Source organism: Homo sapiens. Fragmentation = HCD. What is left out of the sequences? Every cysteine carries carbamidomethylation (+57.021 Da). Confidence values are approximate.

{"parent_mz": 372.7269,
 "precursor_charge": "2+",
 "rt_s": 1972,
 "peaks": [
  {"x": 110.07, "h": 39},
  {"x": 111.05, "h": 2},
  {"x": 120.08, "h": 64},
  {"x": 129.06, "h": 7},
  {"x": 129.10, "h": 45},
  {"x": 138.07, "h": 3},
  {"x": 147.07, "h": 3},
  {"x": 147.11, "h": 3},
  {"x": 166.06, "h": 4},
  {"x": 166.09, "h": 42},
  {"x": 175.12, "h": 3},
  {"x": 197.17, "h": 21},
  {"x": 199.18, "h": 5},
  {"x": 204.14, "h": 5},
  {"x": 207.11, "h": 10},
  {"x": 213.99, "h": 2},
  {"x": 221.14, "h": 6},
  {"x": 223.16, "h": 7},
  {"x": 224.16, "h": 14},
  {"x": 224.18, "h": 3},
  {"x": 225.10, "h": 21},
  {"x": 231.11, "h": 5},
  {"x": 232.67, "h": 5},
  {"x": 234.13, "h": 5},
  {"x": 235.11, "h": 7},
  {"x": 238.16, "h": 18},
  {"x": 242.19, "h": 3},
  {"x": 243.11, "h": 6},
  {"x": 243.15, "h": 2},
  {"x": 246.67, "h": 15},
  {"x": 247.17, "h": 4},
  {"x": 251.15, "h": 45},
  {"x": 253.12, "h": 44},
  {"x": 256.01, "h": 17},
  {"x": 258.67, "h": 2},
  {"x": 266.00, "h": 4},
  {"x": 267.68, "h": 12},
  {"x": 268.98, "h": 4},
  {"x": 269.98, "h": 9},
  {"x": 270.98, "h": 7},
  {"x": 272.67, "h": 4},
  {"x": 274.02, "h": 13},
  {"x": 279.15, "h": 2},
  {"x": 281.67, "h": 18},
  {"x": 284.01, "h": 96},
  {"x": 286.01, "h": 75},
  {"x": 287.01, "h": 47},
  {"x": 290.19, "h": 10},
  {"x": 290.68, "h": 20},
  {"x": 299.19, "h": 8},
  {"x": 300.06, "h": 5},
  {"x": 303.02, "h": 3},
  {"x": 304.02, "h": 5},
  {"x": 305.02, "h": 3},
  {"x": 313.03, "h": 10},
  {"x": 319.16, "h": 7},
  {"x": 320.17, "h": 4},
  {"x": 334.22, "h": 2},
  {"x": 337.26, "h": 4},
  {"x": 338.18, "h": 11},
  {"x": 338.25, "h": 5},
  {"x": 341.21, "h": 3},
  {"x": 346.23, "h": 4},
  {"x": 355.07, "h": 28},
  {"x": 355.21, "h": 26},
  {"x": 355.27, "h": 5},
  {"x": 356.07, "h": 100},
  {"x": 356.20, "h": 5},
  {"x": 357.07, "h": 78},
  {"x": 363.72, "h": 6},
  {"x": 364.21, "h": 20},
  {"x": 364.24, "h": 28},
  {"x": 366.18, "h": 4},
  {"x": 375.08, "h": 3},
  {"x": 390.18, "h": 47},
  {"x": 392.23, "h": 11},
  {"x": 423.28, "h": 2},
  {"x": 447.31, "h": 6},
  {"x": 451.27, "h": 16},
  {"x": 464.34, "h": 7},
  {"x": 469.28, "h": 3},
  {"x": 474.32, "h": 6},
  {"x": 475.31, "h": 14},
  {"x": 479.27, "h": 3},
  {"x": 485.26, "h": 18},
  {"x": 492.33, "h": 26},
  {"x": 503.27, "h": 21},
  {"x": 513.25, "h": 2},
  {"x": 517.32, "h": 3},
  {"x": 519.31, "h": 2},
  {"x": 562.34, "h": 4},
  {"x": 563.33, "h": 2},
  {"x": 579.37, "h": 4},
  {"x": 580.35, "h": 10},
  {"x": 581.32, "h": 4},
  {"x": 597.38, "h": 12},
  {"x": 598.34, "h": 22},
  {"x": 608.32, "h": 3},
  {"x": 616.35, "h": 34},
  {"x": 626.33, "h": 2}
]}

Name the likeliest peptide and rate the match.
KLLHSF
How sure: high, 95%
Alternatives: -

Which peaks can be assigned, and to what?
ion	m/z
imm. H	110.07
imm. F	120.08
y1	166.09
b2-H2O	224.18
y2-H2O	235.11
b4-NH3^2	238.16
b2	242.19
b4^2	246.67
y2	253.12
b5-NH3^2	281.67
b5^2	290.19
int LHS-H2O	320.17
b3-H2O	337.26
int LHS	338.18
b3-NH3	338.25
b3	355.27
prec-H2O^2	363.72
prec-NH3^2	364.21
int LLH	364.24
y3	390.18
int LLHS	451.27
a4	464.34
b4-H2O	474.32
b4-NH3	475.31
y4-H2O	485.26
b4	492.33
y4	503.27
b5-NH3	562.34
b5	579.37
y5-H2O	598.34
y5	616.35

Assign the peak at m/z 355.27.
m/z 355.27 is b3: the first 3 residues (KLL), charge 1+.

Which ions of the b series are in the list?
b2, b3, b4 and b5.